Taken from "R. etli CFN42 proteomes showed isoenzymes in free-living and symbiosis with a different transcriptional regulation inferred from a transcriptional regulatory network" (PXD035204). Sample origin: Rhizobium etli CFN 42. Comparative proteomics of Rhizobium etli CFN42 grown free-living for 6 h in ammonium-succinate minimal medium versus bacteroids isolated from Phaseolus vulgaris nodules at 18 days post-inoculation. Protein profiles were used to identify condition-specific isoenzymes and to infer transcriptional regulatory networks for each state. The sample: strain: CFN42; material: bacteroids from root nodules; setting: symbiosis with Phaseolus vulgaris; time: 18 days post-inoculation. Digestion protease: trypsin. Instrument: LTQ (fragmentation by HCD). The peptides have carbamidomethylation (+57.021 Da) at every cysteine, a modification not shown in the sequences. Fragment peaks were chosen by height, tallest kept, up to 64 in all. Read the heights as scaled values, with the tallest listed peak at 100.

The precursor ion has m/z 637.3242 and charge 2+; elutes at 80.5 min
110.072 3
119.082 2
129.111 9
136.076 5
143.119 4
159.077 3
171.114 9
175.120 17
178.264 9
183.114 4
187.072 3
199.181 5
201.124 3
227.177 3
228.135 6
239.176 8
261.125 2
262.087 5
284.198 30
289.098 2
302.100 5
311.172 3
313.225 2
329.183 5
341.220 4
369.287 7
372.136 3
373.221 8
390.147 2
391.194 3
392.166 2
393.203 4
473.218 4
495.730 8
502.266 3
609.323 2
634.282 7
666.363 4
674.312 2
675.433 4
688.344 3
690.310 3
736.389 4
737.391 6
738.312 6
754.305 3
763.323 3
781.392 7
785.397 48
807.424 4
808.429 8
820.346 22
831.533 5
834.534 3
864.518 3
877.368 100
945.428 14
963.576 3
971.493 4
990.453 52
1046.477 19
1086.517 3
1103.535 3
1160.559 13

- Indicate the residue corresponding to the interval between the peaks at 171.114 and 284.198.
  It works out to 113.084, which fits leucine or isoleucine (L/I) (residue mass 113.084).

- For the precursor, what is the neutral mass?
  1272.634 Da; that is (m/z − 1.00728) times 2.

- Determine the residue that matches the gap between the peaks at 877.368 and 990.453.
  The gap amounts to 113.085; the matching residue is leucine or isoleucine (L/I) at residue mass 113.084.

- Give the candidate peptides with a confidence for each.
  IGILGGENETDR - confident, 99%

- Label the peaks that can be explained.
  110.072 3 unassigned
119.082 2 unassigned
129.111 9 unassigned
136.076 5 unassigned
143.119 4 a2
159.077 3 int(GE-CO)
171.114 9 b2
175.120 17 y1
178.264 9 unassigned
183.114 4 unassigned
187.072 3 int(GE)
199.181 5 int(IL-CO)
201.124 3 unassigned
227.177 3 int(IL)
228.135 6 int(LGG)
239.176 8 unassigned
261.125 2 unassigned
262.087 5 unassigned
284.198 30 b3
289.098 2 unassigned
302.100 5 unassigned
311.172 3 unassigned
313.225 2 unassigned
329.183 5 unassigned
341.220 4 int(GILG)
369.287 7 unassigned
372.136 3 unassigned
373.221 8 unassigned
390.147 2 unassigned
391.194 3 y3
392.166 2 unassigned
393.203 4 unassigned
473.218 4 unassigned
495.730 8 y9^2+
502.266 3 unassigned
609.323 2 unassigned
634.282 7 y5
666.363 4 unassigned
674.312 2 unassigned
675.433 4 unassigned
688.344 3 unassigned
690.310 3 unassigned
736.389 4 unassigned
737.391 6 b8-NH3
738.312 6 unassigned
754.305 3 unassigned
763.323 3 y6
781.392 7 unassigned
785.397 48 unassigned
807.424 4 unassigned
808.429 8 unassigned
820.346 22 y7
831.533 5 unassigned
834.534 3 unassigned
864.518 3 unassigned
877.368 100 y8
945.428 14 unassigned
963.576 3 unassigned
971.493 4 unassigned
990.453 52 y9
1046.477 19 unassigned
1086.517 3 y10-NH3
1103.535 3 y10
1160.559 13 y11

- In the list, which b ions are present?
  b2 and b3.